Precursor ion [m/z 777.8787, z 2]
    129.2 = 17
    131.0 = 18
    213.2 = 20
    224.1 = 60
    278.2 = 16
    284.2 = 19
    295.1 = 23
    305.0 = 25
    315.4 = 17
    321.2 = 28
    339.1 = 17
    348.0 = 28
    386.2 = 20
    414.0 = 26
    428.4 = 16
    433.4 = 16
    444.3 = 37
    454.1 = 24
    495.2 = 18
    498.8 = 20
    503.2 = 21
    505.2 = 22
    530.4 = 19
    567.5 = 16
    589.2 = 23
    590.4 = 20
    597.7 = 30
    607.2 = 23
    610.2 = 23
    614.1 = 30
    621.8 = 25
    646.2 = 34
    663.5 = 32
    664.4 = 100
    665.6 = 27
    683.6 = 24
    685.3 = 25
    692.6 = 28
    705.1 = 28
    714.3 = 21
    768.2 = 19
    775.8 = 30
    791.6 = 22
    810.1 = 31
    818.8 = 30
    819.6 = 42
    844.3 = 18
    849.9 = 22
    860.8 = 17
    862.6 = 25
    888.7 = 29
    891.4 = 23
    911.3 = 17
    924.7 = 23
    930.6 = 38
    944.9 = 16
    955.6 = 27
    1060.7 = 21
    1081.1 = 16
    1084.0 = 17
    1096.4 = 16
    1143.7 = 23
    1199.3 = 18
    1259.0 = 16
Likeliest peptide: LSM[+15.9949]M[+15.9949]IQEANAISSK
Conf.: 90%
Mods: oxidation on M3 and oxidation on M4 | Chemical formula: C63H111N17O24S2 | Calculated monoisotopic mass: 1553.7429 Da | Matched intensity: 11% | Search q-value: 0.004 | From protein: Kinesin-like protein KIF14 (KIF14, Q15058) | Measured neutral mass: 1553.743 Da | Residues whose order the peaks leave open: L1-M3, I5-Q6, E7-N9, A10-I11, S12-K14
Explained peaks: 321.2 y3 +SSK | 505.2 y5 +AI | 819.6 y8 +EAN | 1060.7 y10 +IQ | 348.0 b3 +LSM[+15.9949] | 495.2 b4 +M[+15.9949] | 129.2 y1-H2O

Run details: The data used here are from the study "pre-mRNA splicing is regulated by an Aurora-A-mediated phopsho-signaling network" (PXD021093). Organism: Homo sapiens. Recorded for this sample: strain: U2OS; material: whole cell extract; treatment: paclitaxel (mitotic arrest); dose: 1 µg/ml; time: 18 h; extract: anti-GFP affinity purification, on-bead digest. The proteins underwent trypsin digestion. Analysis was carried out on Orbitrap Fusion. Fragment m/z values are accurate only to about 0.5.